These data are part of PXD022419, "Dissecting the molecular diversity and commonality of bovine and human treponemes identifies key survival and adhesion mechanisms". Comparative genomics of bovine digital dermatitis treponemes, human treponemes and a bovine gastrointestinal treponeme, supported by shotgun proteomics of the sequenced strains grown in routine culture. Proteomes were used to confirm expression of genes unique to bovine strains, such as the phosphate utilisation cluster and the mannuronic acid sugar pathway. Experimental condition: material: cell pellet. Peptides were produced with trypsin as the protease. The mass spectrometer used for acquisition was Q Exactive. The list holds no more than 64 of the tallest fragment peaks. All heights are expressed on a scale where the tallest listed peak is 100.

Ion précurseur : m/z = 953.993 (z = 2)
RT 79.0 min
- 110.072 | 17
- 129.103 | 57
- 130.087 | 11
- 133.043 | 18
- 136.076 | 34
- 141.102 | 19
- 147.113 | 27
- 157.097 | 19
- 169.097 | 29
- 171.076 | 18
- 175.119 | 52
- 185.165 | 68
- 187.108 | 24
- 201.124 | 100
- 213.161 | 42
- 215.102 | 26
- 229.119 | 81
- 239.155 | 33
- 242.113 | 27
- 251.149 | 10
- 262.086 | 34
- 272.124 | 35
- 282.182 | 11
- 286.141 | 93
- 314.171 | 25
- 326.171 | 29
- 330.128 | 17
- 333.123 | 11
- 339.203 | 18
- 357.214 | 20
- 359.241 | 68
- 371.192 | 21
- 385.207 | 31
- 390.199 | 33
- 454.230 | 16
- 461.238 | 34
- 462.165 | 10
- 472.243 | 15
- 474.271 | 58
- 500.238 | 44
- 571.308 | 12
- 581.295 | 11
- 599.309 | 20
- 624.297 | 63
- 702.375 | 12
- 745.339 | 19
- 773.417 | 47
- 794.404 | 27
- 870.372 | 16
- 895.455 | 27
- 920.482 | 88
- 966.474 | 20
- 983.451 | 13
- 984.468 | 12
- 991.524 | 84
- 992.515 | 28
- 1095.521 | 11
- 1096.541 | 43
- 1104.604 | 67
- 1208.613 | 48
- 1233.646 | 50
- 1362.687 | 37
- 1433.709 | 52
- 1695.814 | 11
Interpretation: LVTC[Carbamidomethyl]AEELAFALDDALR
Est. probability: 0.90
Modified residues: carbamidomethylation on C4 | Elemental formula: C83H135N21O28S | Explained intensity: 37% | Backbone bonds with an ion: 11 of 16 | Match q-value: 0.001 | Precursor neutral mass: 1905.971 Da
Labelled peaks: y8 at 920.482 | y9 at 991.524 | a2 at 185.165 | y3 at 359.241 | y10 at 1104.604 | y4 at 474.271 | y1 at 175.119 | b13 at 1433.709 | y11 at 1233.646 | y7 at 773.417 | b2 at 213.161 | y12 at 1362.687 | int. ELA at 314.171 | imm. C(cam) at 133.043 | int. AEE at 330.128 | y6 at 702.375 | int. TC[Carbamidomethyl]A at 333.123 | int. TC[Carbamidomethyl]AE at 462.165
Probable co-eluting peptide: DLGVDVVIEATGIYANEK (2+, m/z 953.49): y1 at 147.113 | b2 at 229.119 | b3 at 286.141 | b4 at 385.207 | y3 at 390.199 | y4 at 461.238 | b5 at 500.238 | b6 at 599.309 | y5 at 624.297 | y7 at 794.404 | y8 at 895.455 | y11 at 1208.613